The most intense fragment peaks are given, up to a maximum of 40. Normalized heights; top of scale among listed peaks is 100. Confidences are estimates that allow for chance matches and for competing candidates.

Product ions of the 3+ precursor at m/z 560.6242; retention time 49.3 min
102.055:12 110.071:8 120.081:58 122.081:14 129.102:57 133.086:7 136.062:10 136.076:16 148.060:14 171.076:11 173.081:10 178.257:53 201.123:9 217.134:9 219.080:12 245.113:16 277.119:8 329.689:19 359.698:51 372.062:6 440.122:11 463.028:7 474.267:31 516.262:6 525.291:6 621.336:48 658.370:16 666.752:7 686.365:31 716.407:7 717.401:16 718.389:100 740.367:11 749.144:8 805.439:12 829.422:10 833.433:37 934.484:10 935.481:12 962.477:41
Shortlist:
1) DMLRGIFEPFGRIE (0.99)
Formula: C76H118N20O21S; Calculated monoisotopic mass: 1678.8501 Da; Mass error: +0.4 ppm; Intensity explained: 62%; Bond coverage: 8 of 13; Species: Homo sapiens
Peak labels: imm(E) 102.055; imm(F) 120.081; y1 148.060; a2 219.080; int FE 277.119; y6++ 359.698; y4 474.267; b4 516.262; y5 621.336; a6 658.370; b6 686.365; y12++ 717.401; y6 718.389; a7 805.439; y7-H2O 829.422; b7 833.433; a8 934.484; b8 962.477

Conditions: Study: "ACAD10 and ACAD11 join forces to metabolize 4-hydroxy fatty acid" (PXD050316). The sample under study is from Homo sapiens. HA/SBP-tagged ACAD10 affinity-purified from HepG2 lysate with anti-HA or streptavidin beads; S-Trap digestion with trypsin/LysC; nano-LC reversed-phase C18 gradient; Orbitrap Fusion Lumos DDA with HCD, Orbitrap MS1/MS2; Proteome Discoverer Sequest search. Sample details: material: cell lysate affinity pull-down; extract: anti-HA pull-down. The fragmentation method was HCD, and the measurements were made on Orbitrap Fusion Lumos.